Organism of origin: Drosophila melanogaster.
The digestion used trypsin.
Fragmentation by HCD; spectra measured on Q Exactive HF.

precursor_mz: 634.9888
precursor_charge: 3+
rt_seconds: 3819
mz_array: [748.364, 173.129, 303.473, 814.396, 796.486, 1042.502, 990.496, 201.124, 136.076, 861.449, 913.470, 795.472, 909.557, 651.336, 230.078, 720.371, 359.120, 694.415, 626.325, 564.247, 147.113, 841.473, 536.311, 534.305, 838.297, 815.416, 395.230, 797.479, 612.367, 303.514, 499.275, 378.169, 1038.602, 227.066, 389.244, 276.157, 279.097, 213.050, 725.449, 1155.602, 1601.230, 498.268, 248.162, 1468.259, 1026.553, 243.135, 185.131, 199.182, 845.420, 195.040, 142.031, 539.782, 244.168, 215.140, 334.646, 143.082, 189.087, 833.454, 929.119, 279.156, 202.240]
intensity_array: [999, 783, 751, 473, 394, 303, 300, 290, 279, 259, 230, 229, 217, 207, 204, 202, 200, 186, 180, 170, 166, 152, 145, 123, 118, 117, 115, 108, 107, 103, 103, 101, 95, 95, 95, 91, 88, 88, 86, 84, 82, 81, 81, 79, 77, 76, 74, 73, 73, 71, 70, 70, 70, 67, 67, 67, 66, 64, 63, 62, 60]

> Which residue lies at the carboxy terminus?
Lysine [K].

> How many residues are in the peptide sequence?
Residue count: 15.

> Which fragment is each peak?
147.113: y1
276.157: y2
389.244: y3
536.311: y4
651.336: y5
814.396: y6
913.470: y7
1042.502: y8
1155.602: y9
564.247: b4
748.364: b6
861.449: b7
990.496: b8
626.325: y10-17^2
720.371: a6
833.454: a7
378.169: internal VYD
136.076: immonium Y

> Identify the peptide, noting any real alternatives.
ERYDAIIEVYDFLEK
How sure: high

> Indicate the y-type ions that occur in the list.
y1, y2, y3, y4, y5, y6, y7, y8 and y9.